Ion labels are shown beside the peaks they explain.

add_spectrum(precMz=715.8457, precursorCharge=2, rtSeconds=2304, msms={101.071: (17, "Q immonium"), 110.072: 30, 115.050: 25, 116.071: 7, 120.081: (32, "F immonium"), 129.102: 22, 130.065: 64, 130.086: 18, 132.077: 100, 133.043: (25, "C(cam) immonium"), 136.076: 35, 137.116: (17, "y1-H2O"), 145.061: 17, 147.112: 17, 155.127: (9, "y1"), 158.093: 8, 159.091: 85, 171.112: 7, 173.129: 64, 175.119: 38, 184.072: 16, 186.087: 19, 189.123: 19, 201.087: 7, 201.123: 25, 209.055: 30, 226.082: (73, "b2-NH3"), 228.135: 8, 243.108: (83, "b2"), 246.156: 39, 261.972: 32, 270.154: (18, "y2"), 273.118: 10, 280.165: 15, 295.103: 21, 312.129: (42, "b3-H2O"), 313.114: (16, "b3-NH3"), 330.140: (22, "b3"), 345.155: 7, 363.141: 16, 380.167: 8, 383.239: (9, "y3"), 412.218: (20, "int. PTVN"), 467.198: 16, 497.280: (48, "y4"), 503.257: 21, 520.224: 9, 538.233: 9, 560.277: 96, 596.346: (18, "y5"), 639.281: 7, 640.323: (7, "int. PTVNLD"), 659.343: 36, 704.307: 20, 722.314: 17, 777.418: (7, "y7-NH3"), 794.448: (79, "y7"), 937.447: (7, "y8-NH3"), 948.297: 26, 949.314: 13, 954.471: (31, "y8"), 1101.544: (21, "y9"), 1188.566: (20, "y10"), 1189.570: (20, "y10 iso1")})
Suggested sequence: NQSFC(cam)PTVNLDK(+8) (near certain)
Modifications: carbamidomethylation on C5 and a heavy SILAC label on K12
Mass error: +1.2 ppm
Intensity explained: 37%
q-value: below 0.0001
Source protein: Large ribosomal subunit protein uL15 (RPL27A, P46776)
Residues: 66-77
Species: Homo sapiens
Residues the ladder does not order: N1-Q2, P6-T7

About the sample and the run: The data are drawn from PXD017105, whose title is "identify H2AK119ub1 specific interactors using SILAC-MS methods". The sample material stems from Homo sapiens. Conditions of this sample: strain: HEK293T; material: nuclear extract pull-down; extract: mononucleosome pull-down, in-gel digest; bait: H2AK119ub1 mononucleosome and unmodified H2A mononucleosome mixed. The digest was prepared with trypsin. Recorded with HCD fragmentation (instrument: Q Exactive).